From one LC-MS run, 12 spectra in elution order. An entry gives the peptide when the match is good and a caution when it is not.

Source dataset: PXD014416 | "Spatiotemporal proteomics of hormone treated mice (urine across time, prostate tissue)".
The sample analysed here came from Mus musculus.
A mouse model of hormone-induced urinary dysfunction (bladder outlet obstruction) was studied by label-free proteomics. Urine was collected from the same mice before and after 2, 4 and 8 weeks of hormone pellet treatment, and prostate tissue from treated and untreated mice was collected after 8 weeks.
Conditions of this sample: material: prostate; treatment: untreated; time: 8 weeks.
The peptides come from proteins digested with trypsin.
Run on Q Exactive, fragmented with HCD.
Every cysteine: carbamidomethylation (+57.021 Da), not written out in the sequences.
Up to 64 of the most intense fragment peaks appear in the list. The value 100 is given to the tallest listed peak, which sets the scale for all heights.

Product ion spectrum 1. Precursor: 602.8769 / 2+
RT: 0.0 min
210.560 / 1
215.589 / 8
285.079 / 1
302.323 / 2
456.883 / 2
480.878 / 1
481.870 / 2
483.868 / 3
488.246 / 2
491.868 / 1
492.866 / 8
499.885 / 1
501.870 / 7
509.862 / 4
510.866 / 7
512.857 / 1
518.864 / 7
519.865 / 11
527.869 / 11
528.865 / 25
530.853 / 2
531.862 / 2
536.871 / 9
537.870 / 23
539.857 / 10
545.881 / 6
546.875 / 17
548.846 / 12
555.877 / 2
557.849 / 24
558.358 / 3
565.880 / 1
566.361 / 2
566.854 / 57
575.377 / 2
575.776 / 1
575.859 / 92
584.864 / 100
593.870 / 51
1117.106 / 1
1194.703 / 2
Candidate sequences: no confident match

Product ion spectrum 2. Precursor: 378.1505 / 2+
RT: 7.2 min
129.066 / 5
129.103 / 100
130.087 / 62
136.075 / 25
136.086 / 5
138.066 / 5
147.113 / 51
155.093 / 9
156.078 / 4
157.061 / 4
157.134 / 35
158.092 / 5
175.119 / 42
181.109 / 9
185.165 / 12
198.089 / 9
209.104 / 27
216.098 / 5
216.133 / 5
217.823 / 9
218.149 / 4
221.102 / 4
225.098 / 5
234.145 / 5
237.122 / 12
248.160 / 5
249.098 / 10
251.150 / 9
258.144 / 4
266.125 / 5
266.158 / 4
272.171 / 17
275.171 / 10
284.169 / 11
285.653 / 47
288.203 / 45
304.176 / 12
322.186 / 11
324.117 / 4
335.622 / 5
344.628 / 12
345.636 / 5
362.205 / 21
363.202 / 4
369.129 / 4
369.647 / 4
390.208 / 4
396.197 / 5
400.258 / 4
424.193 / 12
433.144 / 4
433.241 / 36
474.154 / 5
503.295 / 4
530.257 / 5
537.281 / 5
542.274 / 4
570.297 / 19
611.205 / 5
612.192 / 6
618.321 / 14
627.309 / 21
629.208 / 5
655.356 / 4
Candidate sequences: none found
Part of the spectrum fits: ALHASGAK [z=2] - y(1) 147.113, y(2) 218.149, y(3) 275.171, b(3) 322.186, y(4) 362.205, y(5) 433.241, b(6) 537.281, y(6) 570.297

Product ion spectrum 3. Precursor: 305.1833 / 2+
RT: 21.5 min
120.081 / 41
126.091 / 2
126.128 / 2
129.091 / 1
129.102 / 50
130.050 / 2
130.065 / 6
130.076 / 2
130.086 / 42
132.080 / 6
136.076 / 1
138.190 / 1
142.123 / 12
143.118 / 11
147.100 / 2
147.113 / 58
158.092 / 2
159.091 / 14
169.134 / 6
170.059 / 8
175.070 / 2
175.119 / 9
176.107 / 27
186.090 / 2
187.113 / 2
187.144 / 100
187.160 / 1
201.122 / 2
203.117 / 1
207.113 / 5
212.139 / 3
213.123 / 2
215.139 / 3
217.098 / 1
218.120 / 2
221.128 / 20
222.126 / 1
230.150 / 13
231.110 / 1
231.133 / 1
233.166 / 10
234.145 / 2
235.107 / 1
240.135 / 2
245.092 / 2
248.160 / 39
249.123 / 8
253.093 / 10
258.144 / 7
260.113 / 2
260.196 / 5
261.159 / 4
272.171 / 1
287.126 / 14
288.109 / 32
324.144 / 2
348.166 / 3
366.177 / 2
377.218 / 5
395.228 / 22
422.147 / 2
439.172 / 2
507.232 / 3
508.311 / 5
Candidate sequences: no peptide assigned

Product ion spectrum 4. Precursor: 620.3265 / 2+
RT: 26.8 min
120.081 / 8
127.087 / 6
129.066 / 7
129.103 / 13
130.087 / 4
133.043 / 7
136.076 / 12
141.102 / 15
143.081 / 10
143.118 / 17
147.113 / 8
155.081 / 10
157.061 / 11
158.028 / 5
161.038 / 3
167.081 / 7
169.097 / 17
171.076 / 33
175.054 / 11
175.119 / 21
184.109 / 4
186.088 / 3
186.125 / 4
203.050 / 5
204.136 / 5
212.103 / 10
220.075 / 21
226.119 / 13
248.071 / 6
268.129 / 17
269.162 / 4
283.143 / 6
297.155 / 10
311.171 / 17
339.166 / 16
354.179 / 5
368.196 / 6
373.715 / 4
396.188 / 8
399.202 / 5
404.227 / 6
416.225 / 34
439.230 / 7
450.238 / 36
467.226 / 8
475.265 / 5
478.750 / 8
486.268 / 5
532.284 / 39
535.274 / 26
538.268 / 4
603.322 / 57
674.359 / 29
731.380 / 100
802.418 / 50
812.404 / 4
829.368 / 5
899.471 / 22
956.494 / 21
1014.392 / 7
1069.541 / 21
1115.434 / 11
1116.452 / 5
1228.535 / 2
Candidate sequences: unknown

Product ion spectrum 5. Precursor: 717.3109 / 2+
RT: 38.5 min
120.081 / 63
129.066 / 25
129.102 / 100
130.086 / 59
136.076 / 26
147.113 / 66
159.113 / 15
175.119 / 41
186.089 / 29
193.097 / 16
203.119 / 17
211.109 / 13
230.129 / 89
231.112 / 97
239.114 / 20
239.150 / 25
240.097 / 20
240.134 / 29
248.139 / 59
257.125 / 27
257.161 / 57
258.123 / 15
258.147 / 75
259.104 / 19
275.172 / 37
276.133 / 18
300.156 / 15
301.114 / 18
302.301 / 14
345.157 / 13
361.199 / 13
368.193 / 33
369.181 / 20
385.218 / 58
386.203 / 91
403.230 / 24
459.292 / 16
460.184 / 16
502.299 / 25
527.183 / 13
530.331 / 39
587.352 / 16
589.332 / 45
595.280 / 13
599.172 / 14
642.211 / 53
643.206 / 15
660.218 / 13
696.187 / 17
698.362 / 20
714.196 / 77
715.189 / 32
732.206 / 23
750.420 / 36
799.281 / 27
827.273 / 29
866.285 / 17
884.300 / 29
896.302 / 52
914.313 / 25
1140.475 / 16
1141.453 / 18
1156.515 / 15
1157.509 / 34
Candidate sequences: unassigned

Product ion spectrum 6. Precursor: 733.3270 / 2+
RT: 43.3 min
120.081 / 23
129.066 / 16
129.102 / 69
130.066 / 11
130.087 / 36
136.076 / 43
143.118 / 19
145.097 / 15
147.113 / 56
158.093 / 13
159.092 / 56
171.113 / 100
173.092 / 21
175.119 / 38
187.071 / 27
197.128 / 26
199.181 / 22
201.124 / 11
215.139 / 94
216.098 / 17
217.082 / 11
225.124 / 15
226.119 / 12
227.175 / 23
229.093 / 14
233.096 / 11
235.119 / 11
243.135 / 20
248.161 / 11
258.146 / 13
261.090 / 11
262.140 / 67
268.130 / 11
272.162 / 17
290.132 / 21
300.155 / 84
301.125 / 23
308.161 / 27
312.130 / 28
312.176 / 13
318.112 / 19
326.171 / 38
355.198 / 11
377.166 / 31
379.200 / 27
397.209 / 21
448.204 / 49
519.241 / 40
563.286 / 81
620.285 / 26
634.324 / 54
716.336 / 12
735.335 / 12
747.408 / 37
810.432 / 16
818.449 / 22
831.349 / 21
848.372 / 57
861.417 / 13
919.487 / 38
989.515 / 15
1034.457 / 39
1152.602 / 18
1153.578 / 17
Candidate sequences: not identified

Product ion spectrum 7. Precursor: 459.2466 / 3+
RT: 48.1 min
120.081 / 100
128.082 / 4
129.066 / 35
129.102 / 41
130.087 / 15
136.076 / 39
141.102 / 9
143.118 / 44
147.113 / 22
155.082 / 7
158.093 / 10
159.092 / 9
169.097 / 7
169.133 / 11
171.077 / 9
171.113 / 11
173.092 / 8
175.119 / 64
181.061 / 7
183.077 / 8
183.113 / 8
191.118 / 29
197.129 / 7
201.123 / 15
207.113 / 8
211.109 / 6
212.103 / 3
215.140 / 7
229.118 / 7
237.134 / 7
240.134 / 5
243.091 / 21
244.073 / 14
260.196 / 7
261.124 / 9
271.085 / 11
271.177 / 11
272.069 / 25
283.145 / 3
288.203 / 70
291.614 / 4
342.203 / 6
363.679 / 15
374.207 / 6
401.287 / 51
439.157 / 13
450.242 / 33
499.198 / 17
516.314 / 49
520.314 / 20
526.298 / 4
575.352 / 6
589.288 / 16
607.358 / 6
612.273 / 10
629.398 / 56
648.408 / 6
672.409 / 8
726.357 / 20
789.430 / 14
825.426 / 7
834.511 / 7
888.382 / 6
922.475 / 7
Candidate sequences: unidentified

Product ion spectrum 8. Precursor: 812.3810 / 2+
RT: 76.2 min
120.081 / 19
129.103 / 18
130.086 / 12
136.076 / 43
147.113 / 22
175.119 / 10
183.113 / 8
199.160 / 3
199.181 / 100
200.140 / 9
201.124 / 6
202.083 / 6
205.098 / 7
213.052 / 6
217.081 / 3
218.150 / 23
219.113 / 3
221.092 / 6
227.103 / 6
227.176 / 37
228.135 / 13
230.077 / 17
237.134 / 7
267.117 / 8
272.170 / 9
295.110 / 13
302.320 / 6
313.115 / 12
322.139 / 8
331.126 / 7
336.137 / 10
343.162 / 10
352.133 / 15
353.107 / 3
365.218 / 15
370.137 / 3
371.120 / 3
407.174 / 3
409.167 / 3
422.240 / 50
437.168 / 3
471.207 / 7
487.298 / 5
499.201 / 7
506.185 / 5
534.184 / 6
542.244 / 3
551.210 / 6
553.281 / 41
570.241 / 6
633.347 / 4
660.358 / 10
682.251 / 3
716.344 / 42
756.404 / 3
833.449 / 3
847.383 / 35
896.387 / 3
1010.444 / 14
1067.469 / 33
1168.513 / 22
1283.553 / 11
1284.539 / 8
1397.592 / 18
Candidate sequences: not identified

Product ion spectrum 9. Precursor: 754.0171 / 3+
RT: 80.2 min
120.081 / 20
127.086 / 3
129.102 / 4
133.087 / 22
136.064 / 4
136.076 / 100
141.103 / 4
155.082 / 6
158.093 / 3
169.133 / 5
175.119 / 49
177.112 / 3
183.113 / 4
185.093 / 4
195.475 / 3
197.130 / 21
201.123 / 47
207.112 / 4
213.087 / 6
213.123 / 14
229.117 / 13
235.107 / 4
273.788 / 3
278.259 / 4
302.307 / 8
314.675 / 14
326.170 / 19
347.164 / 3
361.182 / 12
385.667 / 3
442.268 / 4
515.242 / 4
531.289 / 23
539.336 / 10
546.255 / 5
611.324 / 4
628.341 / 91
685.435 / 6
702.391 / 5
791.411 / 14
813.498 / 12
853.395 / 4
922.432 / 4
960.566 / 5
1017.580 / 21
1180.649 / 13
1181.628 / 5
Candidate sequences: no peptide assigned

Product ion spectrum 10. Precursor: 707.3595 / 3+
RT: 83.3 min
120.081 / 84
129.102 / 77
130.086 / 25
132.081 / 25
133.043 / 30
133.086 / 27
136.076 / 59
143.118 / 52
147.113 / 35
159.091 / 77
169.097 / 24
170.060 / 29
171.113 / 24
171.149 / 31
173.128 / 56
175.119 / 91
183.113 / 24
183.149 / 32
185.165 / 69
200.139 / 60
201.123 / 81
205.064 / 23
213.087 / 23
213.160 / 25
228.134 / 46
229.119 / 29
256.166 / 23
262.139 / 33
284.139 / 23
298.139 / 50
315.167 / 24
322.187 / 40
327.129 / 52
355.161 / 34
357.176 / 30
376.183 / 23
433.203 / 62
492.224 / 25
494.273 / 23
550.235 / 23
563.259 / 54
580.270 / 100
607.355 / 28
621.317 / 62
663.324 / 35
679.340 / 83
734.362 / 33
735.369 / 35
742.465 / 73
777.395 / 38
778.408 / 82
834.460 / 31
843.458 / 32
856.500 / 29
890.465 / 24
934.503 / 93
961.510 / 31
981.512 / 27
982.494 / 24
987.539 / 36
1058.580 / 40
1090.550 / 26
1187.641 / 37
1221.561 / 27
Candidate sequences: no peptide assigned

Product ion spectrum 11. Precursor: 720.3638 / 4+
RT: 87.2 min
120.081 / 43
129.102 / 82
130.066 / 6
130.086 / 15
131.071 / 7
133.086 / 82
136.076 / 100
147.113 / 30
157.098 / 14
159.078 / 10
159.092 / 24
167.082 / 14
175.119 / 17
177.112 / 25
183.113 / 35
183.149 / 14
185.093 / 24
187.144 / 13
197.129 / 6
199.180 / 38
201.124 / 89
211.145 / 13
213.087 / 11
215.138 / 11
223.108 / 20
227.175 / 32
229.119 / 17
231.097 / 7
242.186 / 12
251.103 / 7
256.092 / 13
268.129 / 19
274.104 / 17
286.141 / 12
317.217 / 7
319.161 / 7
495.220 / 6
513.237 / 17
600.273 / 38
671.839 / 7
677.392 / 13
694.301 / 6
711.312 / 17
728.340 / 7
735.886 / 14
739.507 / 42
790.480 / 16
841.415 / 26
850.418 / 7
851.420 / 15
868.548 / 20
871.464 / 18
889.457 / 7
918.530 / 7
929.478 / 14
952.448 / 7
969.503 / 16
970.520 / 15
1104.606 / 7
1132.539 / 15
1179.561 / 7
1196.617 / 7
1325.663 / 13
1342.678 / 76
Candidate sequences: not identified

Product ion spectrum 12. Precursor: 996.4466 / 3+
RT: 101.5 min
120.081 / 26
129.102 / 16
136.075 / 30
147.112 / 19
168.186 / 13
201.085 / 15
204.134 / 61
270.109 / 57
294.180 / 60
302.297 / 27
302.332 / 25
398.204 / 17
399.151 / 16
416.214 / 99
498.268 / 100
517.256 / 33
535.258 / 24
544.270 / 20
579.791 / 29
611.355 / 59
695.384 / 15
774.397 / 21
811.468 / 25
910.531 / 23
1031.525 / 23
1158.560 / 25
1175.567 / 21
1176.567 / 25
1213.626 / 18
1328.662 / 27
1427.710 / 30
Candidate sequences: unidentified